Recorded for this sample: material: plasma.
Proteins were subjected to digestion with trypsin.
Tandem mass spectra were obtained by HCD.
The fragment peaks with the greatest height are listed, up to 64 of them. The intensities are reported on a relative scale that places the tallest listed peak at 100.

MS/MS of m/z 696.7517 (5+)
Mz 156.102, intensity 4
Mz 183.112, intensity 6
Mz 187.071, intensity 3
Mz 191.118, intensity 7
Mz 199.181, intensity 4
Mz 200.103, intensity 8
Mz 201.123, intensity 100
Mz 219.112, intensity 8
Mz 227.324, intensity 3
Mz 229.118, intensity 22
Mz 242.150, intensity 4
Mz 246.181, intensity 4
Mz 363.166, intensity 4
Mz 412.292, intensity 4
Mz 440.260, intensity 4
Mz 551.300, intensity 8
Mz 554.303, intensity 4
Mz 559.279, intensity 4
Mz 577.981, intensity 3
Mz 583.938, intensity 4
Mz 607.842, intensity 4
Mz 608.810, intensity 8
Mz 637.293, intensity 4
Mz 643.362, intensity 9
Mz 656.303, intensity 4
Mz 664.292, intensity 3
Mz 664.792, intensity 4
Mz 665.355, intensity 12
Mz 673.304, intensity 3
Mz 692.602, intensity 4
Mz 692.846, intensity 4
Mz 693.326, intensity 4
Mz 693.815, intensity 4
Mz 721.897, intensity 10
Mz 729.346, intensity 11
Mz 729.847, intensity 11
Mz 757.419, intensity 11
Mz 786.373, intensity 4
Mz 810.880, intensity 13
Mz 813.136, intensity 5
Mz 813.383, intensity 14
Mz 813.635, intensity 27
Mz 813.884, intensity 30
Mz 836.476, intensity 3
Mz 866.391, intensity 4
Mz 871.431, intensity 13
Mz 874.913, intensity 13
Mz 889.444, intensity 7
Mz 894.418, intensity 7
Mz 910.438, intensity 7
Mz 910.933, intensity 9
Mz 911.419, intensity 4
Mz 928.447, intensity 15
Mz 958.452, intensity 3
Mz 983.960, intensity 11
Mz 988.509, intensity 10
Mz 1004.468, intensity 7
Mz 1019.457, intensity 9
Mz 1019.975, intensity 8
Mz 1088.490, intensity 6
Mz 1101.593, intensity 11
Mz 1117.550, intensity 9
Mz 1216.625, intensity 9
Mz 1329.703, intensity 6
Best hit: DLGEENFKALVLIAFAQYLQQC[+57.0215]PFEDH[+57.0215]VK, probability 0.70
Measured neutral mass: 3478.722 Da
Fragment ions:
int. GE	187.07
int. AF-CO	191.12
int. AQ	200.10
a2	201.12
int. AF	219.11
b2	229.12
int. LQ	242.15
y2	246.18
int. AQY	363.17
int. KALV	412.29
y3	440.26
b10++	559.28
b11++	608.81
y15+++	656.30
y10-NH3++	664.29
y10-NH3++ isotope	664.79
b12++	665.36
b13++	721.90
y11++	729.35
y11++ isotope	729.85
b14++	757.42
y12++	810.88
y6-H2O	813.38
y13-NH3++	866.39
y13++	874.91
y7-NH3	911.42
y7	928.45
y15++	983.96
b9	1004.47
y8	1088.49
b10	1117.55
b11	1216.63
b12	1329.70